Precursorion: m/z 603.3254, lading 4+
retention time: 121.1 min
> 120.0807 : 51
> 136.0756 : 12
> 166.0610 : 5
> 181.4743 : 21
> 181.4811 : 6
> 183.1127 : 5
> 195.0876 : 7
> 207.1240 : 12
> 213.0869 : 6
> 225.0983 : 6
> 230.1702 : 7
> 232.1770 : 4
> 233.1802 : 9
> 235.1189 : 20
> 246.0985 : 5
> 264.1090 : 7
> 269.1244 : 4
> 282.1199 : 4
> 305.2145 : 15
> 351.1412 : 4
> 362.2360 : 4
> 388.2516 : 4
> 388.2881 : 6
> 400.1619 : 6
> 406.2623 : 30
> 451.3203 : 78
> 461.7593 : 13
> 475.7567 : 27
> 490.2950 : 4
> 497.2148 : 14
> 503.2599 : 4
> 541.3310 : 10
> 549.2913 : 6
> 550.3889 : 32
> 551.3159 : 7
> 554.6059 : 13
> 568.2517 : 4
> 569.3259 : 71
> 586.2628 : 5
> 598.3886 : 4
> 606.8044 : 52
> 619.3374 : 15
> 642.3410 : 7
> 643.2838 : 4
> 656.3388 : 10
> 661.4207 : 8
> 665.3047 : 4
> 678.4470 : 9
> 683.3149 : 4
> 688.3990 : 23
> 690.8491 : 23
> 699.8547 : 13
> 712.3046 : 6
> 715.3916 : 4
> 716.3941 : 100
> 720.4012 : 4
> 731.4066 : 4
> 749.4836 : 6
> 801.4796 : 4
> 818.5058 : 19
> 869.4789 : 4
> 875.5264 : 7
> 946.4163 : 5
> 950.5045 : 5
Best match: [+304.2071]-TYFPHFDVSHGS[-18.0106]AQVK[+304.2071]
Certainty: 0.90
PTMs: a TMTpro tag on the N-terminus, dehydration on S12 and a TMTpro tag on K16
Elemental formula: C100[13C]14H166N24[15N]4O29
Calculated mass: 2409.2727 Da
Precursor mass error: -0.1 ppm
Intensity explained: 81%
Cleavages seen: 14 of 15
Explained peaks:
- 120.0807: imm. F
- 136.0756: imm. Y
- 195.0876: int. HG
- 207.1240: int. PH-CO
- 225.0983: int. SH
- 235.1189: int. PH
- 246.0985: int. HGS[-18.0106]-H2O
- 264.1090: int. HGS[-18.0106]
- 269.1244: int. S[-18.0106]AQ
- 282.1199: int. SHG
- 305.2145: whole tag
- 351.1412: int. SHGS[-18.0106]
- 400.1619: int. HFD
- 406.2623: b1
- 451.3203: y1
- 475.7567: b5^2
- 497.2148: int. PHFD
- 541.3310: a2
- 549.2913: b6^2
- 550.3889: y2
- 551.3159: b2-H2O
- 554.6059: b12^3
- 569.3259: b2
- 606.8044: b7^2
- 656.3388: b8^2
- 661.4207: y3-NH3
- 678.4470: y3
- 683.3149: int. PHFDVS
- 688.3990: a3
- 690.8491: b9-H2O^2
- 699.8547: b9^2
- 716.3941: b3
- 749.4836: y4
- 801.4796: y5-NH3
- 818.5058: y5
- 875.5264: y6
- 950.5045: b5

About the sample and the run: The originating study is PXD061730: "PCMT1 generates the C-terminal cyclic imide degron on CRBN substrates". The study covers Homo sapiens and Mus musculus. The proteins underwent trypsin digestion. Which instrument and fragmentation? Orbitrap Eclipse and HCD.